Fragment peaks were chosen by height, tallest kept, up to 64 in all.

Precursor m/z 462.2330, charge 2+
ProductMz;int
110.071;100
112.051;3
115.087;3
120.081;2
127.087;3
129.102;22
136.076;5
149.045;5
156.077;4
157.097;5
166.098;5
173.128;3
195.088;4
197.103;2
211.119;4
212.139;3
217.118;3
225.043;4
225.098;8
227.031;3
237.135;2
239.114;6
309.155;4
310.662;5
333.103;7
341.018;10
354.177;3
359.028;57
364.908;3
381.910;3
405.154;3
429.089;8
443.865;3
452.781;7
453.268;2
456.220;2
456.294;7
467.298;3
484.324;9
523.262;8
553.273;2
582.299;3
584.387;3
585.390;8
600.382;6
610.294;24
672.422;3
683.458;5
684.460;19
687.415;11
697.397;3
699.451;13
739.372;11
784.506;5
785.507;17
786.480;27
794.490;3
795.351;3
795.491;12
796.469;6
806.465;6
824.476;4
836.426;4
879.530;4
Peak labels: y2 (217.12); y7 (739.37); y8 (836.43); b4 (456.22); b5 (553.27); b6 (610.29); b7(2+) (354.18); a2 (157.10); a6 (582.30)
Candidates, best first:
#1 SPDRPGPPT (0.90)
Mods: none
Elemental formula: C39H62N12O14
Calculated mass: 922.4508 Da
Bonds covered: 6 of 8
From protein: Fibronectin type III domain-containing protein 3B (FNDC3B, Q53EP0)
Location: 568-576
Protein's organism: Homo sapiens
Measured neutral mass: 922.451 Da
Order taken from the database: D3-R4, P8-T9

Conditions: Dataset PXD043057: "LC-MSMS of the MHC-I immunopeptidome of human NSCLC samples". Biological source: Homo sapiens. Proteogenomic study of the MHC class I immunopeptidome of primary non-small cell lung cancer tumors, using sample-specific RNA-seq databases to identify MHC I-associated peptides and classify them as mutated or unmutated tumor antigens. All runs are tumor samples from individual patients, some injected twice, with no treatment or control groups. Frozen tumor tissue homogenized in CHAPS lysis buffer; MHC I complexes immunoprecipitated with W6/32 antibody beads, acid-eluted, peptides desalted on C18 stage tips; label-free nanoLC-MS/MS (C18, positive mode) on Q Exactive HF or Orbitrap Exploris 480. Sample conditions: material: lung tumor tissue; clinical group: non-small cell lung carcinoma; extract: MHC class I immunoprecipitation (W6/32), eluted peptides. No protease digestion was performed before the peptides were measured.